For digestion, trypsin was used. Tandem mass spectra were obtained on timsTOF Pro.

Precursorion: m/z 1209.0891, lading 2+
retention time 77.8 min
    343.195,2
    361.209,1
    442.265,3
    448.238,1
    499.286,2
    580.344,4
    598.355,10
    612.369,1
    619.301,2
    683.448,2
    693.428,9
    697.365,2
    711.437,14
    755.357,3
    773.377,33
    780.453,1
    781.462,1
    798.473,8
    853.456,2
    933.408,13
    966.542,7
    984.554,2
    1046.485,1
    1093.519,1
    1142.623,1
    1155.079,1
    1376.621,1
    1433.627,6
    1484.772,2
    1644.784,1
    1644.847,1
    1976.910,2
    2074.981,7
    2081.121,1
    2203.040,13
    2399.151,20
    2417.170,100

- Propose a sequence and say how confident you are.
  * TIQVGVISWGTNDLC(+57.02)PGGNSDVK [0.99]

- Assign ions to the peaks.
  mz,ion
343.195,b3
361.209,y3
442.265,b4
448.238,y4
499.286,b5
580.344,b6-H2O
598.355,b6
619.301,y6
683.448,a7
693.428,b7-H2O
711.437,b7
755.357,y8-H2O
773.377,y8
780.453,b8-H2O
798.473,b8
933.408,y9
966.542,b9-H2O
984.554,b9
1046.485,y10
1093.519,y21-NH3^2
1142.623,b11
1376.621,y13
1433.627,y14
1484.772,b14
1644.784,b15
2074.981,y20
2203.040,y21
2417.170,parent

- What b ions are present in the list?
  b3, b4, b5, b6, b7, b8, b9, b11, b14 and b15.